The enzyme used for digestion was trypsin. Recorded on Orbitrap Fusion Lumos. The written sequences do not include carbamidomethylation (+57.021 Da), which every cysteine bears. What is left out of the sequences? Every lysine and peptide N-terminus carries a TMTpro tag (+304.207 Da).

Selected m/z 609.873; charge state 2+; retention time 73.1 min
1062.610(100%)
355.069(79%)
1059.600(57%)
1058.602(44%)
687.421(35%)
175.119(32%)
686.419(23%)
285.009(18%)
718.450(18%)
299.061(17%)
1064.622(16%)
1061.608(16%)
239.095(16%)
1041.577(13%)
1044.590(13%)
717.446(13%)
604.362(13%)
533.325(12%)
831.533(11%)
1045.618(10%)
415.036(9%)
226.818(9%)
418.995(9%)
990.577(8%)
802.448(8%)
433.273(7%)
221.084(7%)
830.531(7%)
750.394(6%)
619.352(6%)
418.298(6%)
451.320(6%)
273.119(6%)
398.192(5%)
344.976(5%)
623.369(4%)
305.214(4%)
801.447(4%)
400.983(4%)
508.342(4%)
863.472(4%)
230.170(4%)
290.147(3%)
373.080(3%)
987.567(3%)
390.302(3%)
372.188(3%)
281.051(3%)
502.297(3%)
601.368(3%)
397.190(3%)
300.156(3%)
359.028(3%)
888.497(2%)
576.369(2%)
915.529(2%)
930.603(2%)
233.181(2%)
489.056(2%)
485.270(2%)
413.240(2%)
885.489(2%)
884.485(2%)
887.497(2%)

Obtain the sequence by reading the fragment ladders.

A precursor at m/z 609.873 with charge 2+ means a neutral mass of 1217.731 Da.

y ions in order from the C-terminus, measured from water plus a proton (19.018):
y1 175.119: +156.101 = R
y2 290.147: +115.028 = D
y4 502.297: +212.150 = perhaps L/I + V (order unknown)
y6 686.419: +184.122 = perhaps A + L/I (order unknown)
y7 801.447: +115.028 = D
Going from the last y ion to the whole peptide (MH+): 417.29 = L/I with the terminal +304.21

b ladder, read from the N-terminal end, beginning with a proton (1.007):
b1 418.298: +417.291 = L/I with the terminal +304.21
b2 533.325: +115.027 = D
b3 604.362: +71.037 = A
b4 717.446: +113.084 = L/I
b5 830.531: +113.085 = L/I
The last b ion falls 370.20 short of MH+ minus water, which corresponds to a stretch of undetermined residues

The complement of y 290.147 lies 99.07 from b 830.531: V

The matched sequence, IDAILVDR, has a theoretical mass of 1217.730 Da. The mass differences alone cannot distinguish L from I.

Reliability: 99%
Assigned peaks:
175.119,y1
273.119,y2-NH3
290.147,y2
305.214,cleaved tag
372.188,y3-NH3
390.302,a1
418.298,b1
485.270,y4-NH3
502.297,y4
533.325,b2
576.369,a3
604.362,b3
686.419,y6
717.446,b4
801.447,y7
830.531,b5